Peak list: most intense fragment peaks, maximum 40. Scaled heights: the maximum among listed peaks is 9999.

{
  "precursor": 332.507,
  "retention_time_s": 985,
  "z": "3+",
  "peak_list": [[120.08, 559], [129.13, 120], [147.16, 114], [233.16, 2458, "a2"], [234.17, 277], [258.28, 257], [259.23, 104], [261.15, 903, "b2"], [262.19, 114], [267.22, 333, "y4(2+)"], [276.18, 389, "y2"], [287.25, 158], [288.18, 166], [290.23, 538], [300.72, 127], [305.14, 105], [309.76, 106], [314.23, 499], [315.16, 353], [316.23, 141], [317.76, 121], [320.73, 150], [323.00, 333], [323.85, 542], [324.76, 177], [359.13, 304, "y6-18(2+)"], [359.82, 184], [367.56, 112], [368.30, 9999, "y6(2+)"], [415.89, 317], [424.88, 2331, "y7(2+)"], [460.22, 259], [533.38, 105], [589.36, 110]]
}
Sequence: FISDKEEK
Certainty: confident
Alternatives: nothing close
Modified residues: none | Chemical formula: C44H70N10O16 | Calculated mass: 994.4971 Da | Intensity explained: 73% | Backbone bonds with an ion: 4 of 7 | Protein's organism: Butyrivibrio fibrisolvens | Measured neutral mass: 994.499 Da

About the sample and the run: Protein digestion was performed with trypsin. Peptide fragmentation: CID. Fragment masses are of low resolution, good to about 0.5 m/z.